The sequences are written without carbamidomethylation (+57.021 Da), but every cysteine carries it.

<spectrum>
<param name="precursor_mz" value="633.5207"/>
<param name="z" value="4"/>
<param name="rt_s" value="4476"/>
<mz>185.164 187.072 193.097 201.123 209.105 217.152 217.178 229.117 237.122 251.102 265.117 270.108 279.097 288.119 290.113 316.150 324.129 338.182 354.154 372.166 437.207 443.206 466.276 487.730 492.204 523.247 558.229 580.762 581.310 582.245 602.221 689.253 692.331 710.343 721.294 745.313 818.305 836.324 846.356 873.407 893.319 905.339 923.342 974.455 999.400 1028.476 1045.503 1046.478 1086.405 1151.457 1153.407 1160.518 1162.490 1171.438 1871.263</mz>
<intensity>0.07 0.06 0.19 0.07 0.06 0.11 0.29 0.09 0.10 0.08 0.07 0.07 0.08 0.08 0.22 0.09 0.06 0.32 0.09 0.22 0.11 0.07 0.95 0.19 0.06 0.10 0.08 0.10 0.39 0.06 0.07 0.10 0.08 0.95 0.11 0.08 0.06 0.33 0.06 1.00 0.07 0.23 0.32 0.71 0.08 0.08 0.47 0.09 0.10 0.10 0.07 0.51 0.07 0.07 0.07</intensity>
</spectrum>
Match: DGYSFHADYDSLDATYEDYRK - fairly high
Matched intensity: 58%; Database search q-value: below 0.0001; Protein match: Proline--tRNA ligase (proS, Q8DSJ9); Position in protein: 159-179; Organism: Streptococcus mutans
Fragment matches:
y3	466.276
y5	710.343
y6	873.407
y6(2+)	437.207
y7	974.455
y7(2+)	487.730
y8(2+)	523.247
y9	1160.518
y9(2+)	580.762
b10	1171.438
y5-H2O	692.331
internal AD	187.072
internal SL	201.123
internal LD	229.117
internal TY-CO	237.122
internal YS	251.102
internal TY	265.117
internal DAT-H2O	270.108
internal DY	279.097
internal DAT	288.119
internal DSL	316.150
internal HAD	324.129
internal SFH-H2O	354.154
internal SFH	372.166
internal SFHA	443.206

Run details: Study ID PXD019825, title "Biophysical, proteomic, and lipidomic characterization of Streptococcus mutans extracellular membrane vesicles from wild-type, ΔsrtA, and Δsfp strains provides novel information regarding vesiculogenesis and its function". The sample derives from Streptococcus mutans serotype C. Sample conditions: material: cytoplasmic membrane; medium: Terleckyj defined medium; genotype: sfp deletion. The proteins were cleaved with trypsin. Which instrument? Q Exactive HF.